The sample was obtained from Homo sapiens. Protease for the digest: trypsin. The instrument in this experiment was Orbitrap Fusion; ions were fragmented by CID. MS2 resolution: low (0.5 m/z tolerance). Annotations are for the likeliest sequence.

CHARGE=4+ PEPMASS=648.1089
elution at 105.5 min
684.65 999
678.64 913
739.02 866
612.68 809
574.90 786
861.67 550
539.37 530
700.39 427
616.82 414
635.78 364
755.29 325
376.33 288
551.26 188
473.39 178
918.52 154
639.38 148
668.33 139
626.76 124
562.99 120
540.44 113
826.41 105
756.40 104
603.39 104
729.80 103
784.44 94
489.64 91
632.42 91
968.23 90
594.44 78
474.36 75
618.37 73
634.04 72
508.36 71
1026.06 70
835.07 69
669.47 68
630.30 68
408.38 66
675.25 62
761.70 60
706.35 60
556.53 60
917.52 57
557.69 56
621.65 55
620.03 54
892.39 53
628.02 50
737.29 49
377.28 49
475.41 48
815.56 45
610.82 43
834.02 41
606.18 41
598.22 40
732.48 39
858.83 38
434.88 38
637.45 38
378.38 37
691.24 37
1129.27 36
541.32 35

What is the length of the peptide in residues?
Its length is 19 residues.

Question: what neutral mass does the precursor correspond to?
A neutral mass of 2588.406 Da follows from (m/z − 1.00728) × 4.

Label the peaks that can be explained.
y1 +K[+229.1629] (376.33), y2 +Y (539.37), y3 +E (668.33), y4 +S (755.29), b6++ (489.64), b7++ +F (562.99), b13++ (826.41), b13+++ (551.26), b14++ +A (861.67), b14+++ (574.90), b15+++ +I (612.68), b17++ +SE (1026.06), b18+++ +Y (739.02), b17+++ or y11++ (684.65), y1 iso1 (377.28), y2 iso1 (540.44), y3 iso1 (669.47), y4 iso1 (756.40)

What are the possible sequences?
[+229.1629]-RLEHVIFPGAGDEAISEYK[+229.1629] [confident, 99%]